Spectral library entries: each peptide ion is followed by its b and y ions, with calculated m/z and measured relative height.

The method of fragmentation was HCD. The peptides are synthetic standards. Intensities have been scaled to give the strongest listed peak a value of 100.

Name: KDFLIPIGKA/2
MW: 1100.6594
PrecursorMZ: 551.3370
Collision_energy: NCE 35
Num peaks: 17
218.150 17 y2
244.129 21 b2
275.171 38 y3
309.186 5 b5^2
357.713 1 b6^2
388.255 6 y4
391.198 10 b3
485.308 100 y5
504.282 19 b4
598.392 15 y6
617.366 40 b5
711.476 4 y7
714.419 9 b6
827.503 10 b7
858.545 8 y8
884.524 5 b8
973.572 8 y9

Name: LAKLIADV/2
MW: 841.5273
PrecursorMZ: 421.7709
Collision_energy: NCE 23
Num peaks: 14
118.086 68 y1
185.128 26 b2
233.113 68 y2
304.150 16 y3
313.223 10 b3
363.231 38 b7^2
417.234 4 y4
426.307 32 b4
530.318 4 y5
539.392 35 b5
610.429 42 b6
658.413 66 y6
725.456 100 b7
729.451 61 y7

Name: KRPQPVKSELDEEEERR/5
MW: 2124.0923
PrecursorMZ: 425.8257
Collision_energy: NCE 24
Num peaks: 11
166.114 17 y2^2
230.635 83 y3^2
295.156 17 y4^2
359.678 25 y5^2
417.769 8 b7^2
424.199 58 y6^2
481.712 100 y7^2
538.254 58 y8^2
539.269 92 y13^3
646.292 17 y10^2
710.339 8 y11^2

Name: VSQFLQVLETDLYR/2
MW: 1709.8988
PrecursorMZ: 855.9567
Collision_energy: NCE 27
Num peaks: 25
175.119 8 y1
187.108 3 b2
315.166 23 b3
338.182 9 y2
451.266 11 y3
462.235 25 b4
566.293 12 y4
568.801 2 y9^2
575.319 21 b5
625.343 1 y10^2
667.341 29 y5
698.877 2 y11^2
703.377 21 b6
762.906 7 y12^2
796.384 55 y6
802.446 17 b7
806.422 3 y13^2
909.468 100 y7
915.530 6 b8
1008.536 74 y8
1044.572 3 b9
1136.595 87 y9
1249.679 49 y10
1396.747 31 y11
1524.806 2 y12

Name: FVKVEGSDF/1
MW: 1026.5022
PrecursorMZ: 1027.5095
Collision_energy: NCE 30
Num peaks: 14
166.086 3 y1
247.144 16 b2
281.113 5 y2
375.239 31 b3
425.167 3 y4
474.307 100 b4
554.209 8 y5
603.350 50 b5
653.278 9 y6
660.372 14 b6
747.404 8 b7
781.373 48 y7
862.430 16 b8
880.441 12 y8

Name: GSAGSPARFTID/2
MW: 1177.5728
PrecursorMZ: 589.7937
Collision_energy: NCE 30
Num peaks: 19
134.045 6 y1
145.061 9 b2
216.098 7 b3
247.129 14 y2
273.119 8 b4
360.151 15 b5
410.222 20 y7^2
466.733 7 b10^2
523.275 2 b11^2
651.346 4 y5
684.342 6 b8
722.383 5 y6
819.436 100 y7
831.411 4 b9
906.468 16 y8
932.458 22 b10
963.489 29 y9
1034.526 6 y10
1045.542 3 b11